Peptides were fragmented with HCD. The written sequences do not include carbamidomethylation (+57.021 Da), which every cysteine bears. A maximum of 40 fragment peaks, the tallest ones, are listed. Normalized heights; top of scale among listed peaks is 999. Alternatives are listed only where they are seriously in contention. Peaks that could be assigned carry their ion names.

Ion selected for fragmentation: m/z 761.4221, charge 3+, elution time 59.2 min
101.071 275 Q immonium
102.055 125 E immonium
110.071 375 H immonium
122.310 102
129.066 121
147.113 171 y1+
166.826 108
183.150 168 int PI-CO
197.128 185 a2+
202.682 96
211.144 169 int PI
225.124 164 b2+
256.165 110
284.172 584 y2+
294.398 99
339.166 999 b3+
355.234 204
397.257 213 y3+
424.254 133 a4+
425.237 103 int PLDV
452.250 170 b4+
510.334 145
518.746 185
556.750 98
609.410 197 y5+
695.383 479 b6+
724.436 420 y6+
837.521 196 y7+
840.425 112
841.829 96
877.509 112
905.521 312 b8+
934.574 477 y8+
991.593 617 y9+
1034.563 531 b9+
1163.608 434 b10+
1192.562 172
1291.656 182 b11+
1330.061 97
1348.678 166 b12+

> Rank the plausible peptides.
(-17.03)-QLNLSRPIEEQGPLDVIIHK
Assignment confidence: 99%

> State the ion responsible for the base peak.
For m/z 339.166, the assignment is b3+: the first 3 residues (QLN), charge 1+.